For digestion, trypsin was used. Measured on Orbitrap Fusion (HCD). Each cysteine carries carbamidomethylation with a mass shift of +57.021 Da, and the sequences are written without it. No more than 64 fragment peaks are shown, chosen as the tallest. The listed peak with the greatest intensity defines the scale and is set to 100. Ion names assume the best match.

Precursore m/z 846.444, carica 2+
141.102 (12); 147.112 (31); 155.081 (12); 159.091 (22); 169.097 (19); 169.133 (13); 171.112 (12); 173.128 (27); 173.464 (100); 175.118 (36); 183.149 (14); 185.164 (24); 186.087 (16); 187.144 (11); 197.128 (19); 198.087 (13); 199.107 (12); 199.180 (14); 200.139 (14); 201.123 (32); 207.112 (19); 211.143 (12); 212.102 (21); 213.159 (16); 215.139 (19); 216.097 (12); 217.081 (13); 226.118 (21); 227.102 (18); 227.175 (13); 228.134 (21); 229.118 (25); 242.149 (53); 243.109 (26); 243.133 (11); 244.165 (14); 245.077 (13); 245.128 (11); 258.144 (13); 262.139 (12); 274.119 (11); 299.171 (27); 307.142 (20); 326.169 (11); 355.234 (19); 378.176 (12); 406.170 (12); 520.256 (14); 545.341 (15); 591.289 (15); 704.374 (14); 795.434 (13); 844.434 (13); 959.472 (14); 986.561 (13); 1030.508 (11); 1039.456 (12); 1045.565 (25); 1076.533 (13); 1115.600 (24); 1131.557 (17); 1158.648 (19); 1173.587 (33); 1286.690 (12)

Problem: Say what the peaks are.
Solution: y1 = 147.112, b3 = 243.109, y9 = 1045.565, y2 = 307.142, y10 = 1158.648, y5 = 591.289, y4 = 520.256, y6 = 704.374, a4 = 378.176, b4 = 406.170

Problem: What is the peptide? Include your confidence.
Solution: AGNYQIDLLLANVCK (confidence 0.99)

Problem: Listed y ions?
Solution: y1, y2, y4, y5, y6, y9 and y10.